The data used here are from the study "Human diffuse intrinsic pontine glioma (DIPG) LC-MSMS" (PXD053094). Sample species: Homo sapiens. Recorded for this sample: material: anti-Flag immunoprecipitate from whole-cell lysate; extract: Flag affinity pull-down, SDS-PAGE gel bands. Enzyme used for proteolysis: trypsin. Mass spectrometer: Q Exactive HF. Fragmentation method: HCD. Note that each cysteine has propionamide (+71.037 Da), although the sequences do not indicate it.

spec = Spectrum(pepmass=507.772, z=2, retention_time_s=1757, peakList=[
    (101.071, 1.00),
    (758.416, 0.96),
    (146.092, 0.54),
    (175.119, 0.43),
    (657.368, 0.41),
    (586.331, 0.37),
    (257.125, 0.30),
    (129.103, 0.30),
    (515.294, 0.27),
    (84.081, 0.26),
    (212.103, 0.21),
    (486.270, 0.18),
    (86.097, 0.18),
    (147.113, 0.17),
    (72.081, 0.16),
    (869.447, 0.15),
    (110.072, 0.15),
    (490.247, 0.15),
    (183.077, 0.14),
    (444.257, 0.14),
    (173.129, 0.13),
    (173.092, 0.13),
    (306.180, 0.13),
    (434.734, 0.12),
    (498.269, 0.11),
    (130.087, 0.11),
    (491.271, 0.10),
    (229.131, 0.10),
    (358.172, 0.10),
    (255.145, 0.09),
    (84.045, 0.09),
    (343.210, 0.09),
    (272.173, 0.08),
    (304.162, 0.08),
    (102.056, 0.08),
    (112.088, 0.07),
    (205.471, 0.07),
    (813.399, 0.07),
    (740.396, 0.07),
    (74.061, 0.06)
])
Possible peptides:
1) GAQTAAATAPR	secure, 99%
Elemental formula: C41H71N15O15
Intensity explained: 61%
Backbone bonds with an ion: 8 of 10
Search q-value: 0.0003
Protein: Succinate dehydrogenase [ubiquinone] iron-sulfur subunit, mitochondrial (SDHB, P21912)
Species: Homo sapiens
Residues whose order the peaks leave open: G1-Q3
Peak annotations: {"74.061": "immonium T", "84.045": "immonium Q-NH3", "101.071": "a2", "112.088": "immonium R-NH3", "173.092": "internal-TA", "175.119": "y1", "229.131": "a3", "255.145": "y2-NH3", "257.125": "b3", "272.173": "y2", "343.210": "y3", "358.172": "b4", "434.734": "y9-H2O^2", "444.257": "y4", "498.269": "y5-NH3", "515.294": "y5", "586.331": "y6", "657.368": "y7", "758.416": "y8", "869.447": "y9-NH3"}